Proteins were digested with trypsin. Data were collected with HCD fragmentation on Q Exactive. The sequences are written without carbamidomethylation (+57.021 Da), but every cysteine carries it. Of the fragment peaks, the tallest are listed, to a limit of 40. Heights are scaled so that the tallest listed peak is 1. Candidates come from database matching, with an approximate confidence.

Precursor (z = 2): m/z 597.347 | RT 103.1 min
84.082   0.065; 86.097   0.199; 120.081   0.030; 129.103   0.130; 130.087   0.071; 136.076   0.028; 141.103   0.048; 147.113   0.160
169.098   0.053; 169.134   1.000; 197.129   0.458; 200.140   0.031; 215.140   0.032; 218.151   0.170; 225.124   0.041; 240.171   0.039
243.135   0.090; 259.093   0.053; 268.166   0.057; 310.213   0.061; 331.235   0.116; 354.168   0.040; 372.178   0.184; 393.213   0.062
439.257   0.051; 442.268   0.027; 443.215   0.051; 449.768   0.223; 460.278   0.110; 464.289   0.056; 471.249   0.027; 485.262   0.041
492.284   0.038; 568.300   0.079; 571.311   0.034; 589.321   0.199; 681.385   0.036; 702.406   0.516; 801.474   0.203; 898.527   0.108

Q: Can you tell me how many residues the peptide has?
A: It contains 11 residues.

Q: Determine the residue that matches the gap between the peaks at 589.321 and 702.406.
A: Here the gap is 113.085, a match for leucine or isoleucine (L/I) with its residue mass of 113.084.

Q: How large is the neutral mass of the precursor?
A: It comes to 1192.679 Da, via (m/z − 1.00728) × 2.

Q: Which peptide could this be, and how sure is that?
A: [Gln->pyro-Glu]-QLAPVIEELAK, high, 99%

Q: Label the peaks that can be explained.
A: 84.082 (Imm-K-NH3), 86.097 (Imm-L/I), 129.103 (y1-H2O), 130.087 (y1-NH3), 141.103 (internal-AP-CO), 147.113 (y1), 169.098 (internal-AP), 197.129 (a2), 200.140 (y2-H2O), 215.140 (internal-IE-CO), 218.151 (y2), 225.124 (b2), 243.135 (internal-IE), 259.093 (internal-EE), 268.166 (a3), 310.213 (internal-PVI), 331.235 (y3), 354.168 (internal-IEE-H2O), 372.178 (internal-IEE), 393.213 (b4), 439.257 (internal-PVIE), 442.268 (y4-H2O), 443.215 (internal-EELA), 449.768 (y8 2+), 460.278 (y4), 464.289 (a5), 471.249 (internal-VIEE), 485.262 (internal-IEEL), 492.284 (b5), 568.300 (internal-PVIEE), 571.311 (y5-H2O), 589.321 (y5), 681.385 (internal-PVIEEL), 702.406 (y6), 801.474 (y7), 898.527 (y8)

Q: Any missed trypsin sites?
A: No.